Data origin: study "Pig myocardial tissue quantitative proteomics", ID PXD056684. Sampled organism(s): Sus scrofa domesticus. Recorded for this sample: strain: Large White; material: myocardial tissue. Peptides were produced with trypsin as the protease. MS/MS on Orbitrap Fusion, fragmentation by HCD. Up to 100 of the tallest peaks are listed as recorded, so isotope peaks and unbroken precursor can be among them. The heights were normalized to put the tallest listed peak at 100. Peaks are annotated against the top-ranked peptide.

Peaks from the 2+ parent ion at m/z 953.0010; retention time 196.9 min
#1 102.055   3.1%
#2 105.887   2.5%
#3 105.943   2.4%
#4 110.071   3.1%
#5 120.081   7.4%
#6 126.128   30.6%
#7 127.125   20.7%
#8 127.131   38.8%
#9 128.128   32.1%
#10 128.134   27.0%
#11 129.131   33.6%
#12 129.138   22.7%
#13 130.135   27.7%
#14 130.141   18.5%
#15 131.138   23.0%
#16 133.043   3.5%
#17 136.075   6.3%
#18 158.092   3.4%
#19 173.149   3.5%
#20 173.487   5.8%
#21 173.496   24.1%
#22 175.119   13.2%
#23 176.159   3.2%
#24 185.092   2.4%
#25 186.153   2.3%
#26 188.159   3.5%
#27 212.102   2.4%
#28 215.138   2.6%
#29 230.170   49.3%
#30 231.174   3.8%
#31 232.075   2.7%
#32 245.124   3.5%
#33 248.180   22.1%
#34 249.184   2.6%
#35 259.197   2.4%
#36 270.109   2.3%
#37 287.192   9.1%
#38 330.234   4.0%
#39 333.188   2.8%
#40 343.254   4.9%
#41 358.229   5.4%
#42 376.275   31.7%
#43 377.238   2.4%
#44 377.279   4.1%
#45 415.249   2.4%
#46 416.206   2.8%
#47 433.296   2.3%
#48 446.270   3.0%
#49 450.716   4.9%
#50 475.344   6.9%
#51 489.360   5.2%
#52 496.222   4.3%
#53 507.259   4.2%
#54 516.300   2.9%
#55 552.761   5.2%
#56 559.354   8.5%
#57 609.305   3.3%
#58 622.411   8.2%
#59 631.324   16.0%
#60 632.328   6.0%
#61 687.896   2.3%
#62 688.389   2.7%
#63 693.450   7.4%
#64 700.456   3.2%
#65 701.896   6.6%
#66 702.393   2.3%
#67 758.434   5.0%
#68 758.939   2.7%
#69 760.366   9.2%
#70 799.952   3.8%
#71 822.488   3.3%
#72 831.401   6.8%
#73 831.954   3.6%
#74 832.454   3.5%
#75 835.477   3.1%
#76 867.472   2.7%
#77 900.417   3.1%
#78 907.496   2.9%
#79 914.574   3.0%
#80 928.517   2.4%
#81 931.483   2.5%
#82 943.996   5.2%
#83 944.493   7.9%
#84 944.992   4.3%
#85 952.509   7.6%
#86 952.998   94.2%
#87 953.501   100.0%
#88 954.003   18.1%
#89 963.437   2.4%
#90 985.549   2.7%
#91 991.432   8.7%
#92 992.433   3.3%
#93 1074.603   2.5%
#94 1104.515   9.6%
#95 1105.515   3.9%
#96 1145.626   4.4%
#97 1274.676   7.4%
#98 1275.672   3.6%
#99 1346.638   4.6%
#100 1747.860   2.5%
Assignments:
ion	m/z
y1	175.12
y3	333.19
y4	446.27
y5	559.35
y6	688.39
y8	914.57
y9	1074.60
y10	1145.63
y11	1274.68
b1	287.19
b2	358.23
b3	415.25
b4	516.30
b5	631.32
b6	760.37
b7	831.40
b8	991.43
b9	1104.52
b11	1346.64
y1-NH3	158.09
y2-NH3	245.12
a1	259.20
a2	330.23
a8	963.44
prec-H2O^2+	944.00
prec-NH3^2+	944.49
prec^2+	953.00
Imm-E	102.06
Imm-C(cam)	133.04
tag ion	230.17
reporter ion	126.13
reporter ion	127.13
reporter ion	127.13
reporter ion	128.13
reporter ion	128.13
reporter ion	129.13
reporter ion	129.14
reporter ion	130.14
reporter ion	130.14
reporter ion	131.14
tag ion isotope	231.17
b5 isotope	632.33
prec-NH3^2+ isotope	944.99
prec^2+ isotope	953.50
prec^2+ 2nd isotope	954.00
b8 isotope	992.43
b9 isotope	1105.52
y11 isotope	1275.67
Proposed sequence: [TMT6plex]-GAGTDEAC[Carbamidomethyl]LIEILASR, 99%
Chemical formula: C77[13C]4H138N21[15N]O28S
Theoretical neutral mass: 1903.9876 Da
Error: -0.1 ppm
Bonds covered: 14 of 15
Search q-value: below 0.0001
Neutral mass: 1903.987 Da